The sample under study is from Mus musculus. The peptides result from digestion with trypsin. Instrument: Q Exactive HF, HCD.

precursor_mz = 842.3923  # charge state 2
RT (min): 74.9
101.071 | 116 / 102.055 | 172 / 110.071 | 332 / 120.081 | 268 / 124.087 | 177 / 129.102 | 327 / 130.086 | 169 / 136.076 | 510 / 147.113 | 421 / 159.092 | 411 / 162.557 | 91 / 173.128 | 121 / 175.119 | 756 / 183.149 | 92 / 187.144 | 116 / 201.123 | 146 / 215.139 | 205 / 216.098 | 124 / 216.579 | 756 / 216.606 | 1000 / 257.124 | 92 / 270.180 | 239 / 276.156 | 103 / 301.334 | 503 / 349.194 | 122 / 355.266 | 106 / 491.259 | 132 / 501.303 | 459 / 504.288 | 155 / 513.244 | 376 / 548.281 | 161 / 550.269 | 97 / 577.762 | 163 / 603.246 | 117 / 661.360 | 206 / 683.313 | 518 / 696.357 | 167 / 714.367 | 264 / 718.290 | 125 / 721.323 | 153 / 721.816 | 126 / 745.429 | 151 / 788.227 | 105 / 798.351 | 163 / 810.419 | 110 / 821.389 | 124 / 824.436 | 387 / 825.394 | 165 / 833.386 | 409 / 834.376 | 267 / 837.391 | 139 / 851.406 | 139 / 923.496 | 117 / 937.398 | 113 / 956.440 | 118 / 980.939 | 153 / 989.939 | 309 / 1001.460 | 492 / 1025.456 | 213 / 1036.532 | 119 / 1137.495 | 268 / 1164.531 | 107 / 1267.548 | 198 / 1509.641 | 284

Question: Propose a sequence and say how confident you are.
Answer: LTWEEARDYCLER (confident)

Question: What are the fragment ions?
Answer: y1 +R = 175.119, y5 = 683.313, y6 +D = 798.351, y8++ +AR = 513.244, y9++ +E = 577.762, b2 +LT = 215.139, b8 = 1001.460, b9 +Y = 1164.531, b10 +C = 1267.548, b12 +LE = 1509.641, y9-NH3 = 1137.495, a2 = 187.144, parent-H2O++ = 833.386, imm. E = 102.055, imm. Y = 136.076, imm. W = 159.092

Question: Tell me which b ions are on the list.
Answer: b2, b8, b9, b10 and b12.

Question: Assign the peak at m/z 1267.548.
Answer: m/z 1267.548, ion b10, the first 10 residues (LTWEEARDYC), charge 1+.

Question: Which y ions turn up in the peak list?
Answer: y1, y5, y6, y8 and y9.

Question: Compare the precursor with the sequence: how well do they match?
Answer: A theoretical m/z of 842.3934 puts the error at -1.3 ppm.